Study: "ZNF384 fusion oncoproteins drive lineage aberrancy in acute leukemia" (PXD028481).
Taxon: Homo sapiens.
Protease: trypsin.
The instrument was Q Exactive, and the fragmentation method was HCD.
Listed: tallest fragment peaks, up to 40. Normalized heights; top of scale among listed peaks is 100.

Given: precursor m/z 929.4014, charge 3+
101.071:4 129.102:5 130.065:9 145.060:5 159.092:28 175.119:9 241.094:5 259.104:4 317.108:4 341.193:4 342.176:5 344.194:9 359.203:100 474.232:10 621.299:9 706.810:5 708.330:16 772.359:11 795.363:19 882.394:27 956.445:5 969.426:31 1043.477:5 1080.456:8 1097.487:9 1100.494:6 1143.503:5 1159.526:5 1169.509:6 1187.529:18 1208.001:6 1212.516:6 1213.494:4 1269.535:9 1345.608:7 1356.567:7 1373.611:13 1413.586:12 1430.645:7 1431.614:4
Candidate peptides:
1. GGSGLEDRPSSGSWGSGDQSSSSFDPSR (very strong)
PTMs: none
Molecular formula: C112H168N36O48
Calculated monoisotopic mass: 2785.1812 Da
Mass error: +0.4 ppm
Matched intensity: 89%
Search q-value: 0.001
Taxon: Homo sapiens
Neutral mass: 2785.182 Da
Cleavage: one end was not made by the enzyme
Residues the ladder does not order: G1-G4, E6-R8, P9-S10, P26-S27
Peak labels: 101.071 is Imm-Q; 145.060 is internal-GS; 159.092 is Imm-W; 175.119 is y1; 241.094 is b4-H2O; 259.104 is b4; 317.108 is internal-GSGD; 341.193 is y3-H2O; 342.176 is y3-NH3; 359.203 is y3; 474.232 is y4; 621.299 is y5; 706.810 is b15-H2O 2+; 708.330 is y6; 772.359 is b8; 795.363 is y7; 882.394 is y8; 956.445 is b10; 969.426 is y9; 1043.477 is b11; 1080.456 is y10-NH3; 1097.487 is y10; 1100.494 is b12; 1169.509 is b13-H2O; 1187.529 is b13; 1208.001 is y23 2+; 1212.516 is y11; 1269.535 is y12; 1345.608 is a14; 1356.567 is y13; 1373.611 is b14; 1413.586 is y14